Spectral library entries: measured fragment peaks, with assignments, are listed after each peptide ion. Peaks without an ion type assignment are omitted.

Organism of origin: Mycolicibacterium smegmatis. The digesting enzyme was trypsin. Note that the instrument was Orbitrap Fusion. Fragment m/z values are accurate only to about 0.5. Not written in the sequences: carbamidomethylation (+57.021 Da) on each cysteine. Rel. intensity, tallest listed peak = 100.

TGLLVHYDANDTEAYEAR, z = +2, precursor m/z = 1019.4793
• 136.07;16 Imm-Y
• 159.11;16 b2
• 175.16;32 y1
• 246.10;22 y2
• 272.19;100 b3
• 357.23;29 a4 or y3-H2O
• 385.28;29 b4
• 609.25;13 y5
• 621.43;19 b6
• 784.54;14 b7
• 832.61;18 b15 2+
• 839.46;29 y7
• 1139.52;19 y10
• 1254.51;27 y11
• 1255.65;24 y11 iso1
• 1417.71;12 y12
• 1418.52;14 y12 iso1
Reliability: very high, 99%

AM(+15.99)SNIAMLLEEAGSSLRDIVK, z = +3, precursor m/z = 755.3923
• 129.19;30 y1-H2O
• 130.15;34 y1-NH3
• 147.05;52 y1
• 219.08;100 b2
• 228.12;28 y2-H2O
• 246.17;28 y2
• 316.18;52 y5 2+
• 403.15;34 b4-NH3
• 474.24;29 y4
• 630.28;34 y5
• 708.85;51 y13 2+ or b14-H2O 2+
• 765.60;46 y14 2+
• 830.80;53 y15 2+
• 866.62;84 y16 2+
• 923.44;74 y17 2+
• 974.62;83 y9
• 975.55;34 y9 iso1
• 980.38;36 y18 2+
• 1023.91;86 y19 2+
• 1045.61;64 y10
• 1174.62;40 y11
• 1175.62;37 y11 iso1
• 1303.69;58 y12
Reliability: very high, 99%

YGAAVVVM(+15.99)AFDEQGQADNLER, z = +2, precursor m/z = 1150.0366
• 175.17;100 y1
• 292.06;42 b3
• 363.22;49 b4
• 417.25;45 y3
• 434.23;34 a5
• 462.24;35 b5
• 531.45;33 y4
• 533.31;32 a6
• 561.30;31 b6
• 1030.54;29 y9
• 1159.47;42 y10
• 1274.57;48 y11
Reliability: very high, 99%